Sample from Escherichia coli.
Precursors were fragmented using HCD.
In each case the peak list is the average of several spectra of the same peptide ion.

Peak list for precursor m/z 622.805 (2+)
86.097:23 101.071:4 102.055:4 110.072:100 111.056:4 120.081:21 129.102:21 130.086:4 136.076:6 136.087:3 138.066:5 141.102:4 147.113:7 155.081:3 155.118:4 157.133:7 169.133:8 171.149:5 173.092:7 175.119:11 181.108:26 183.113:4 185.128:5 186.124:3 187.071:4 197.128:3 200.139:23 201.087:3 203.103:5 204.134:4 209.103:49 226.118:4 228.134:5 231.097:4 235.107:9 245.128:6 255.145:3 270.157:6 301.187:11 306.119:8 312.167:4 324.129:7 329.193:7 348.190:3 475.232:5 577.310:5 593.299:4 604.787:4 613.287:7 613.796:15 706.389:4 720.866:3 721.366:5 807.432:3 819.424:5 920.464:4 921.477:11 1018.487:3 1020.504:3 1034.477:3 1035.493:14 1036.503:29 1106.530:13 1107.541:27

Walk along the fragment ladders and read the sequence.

Precursor (2+) at m/z 622.805: neutral mass 1243.595 Da.

With water plus a proton (19.018) as the starting point, the y ladder from the C-terminus reads:
y1 175.119: +156.101 = R
y3 329.193: +154.074 = a gap consistent with G + P
y5 577.310: +248.117 = a gap consistent with F + T
y6 706.389: +129.079 = L/I(+15.99)
y7 807.432: +101.043 = T
y8 921.477: +114.045 = N
y9 1036.503: +115.026 = D
y10 1107.541: +71.038 = A
Step from the last y ion to MH+: 137.06 = H

b series | from N-terminus | start H+ (1.007):
b2 209.103: +208.096 = a gap consistent with A + H
b3 324.129: +115.026 = D

Reading, N- to C-terminus: HADNTL[Oxidation]<248.117><154.074>R (unresolved stretches are given as masses). Any L could be I.

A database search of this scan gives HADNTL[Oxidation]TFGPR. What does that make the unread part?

Gap 248.117 -> TF (248.116)
Gap 154.074 -> GP (154.074)
The whole peptide comes to 1243.595 Da, against 1243.595 measured.

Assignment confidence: 99%
Annotation:
175.119  y1
329.193  y3
577.310  y5
706.389  y6
807.432  y7
921.477  y8
1036.503  y9
1107.541  y10
209.103  b2
324.129  b3
255.145  y2-NH3
312.167  y3-NH3
1018.487  y9-H2O
306.119  b3-H2O
181.108  a2
613.796  parent-H2O²⁺
155.081  internal-GP
187.071  internal-AD
86.097  imm(L/I)
110.072  imm(H)
120.081  imm(F)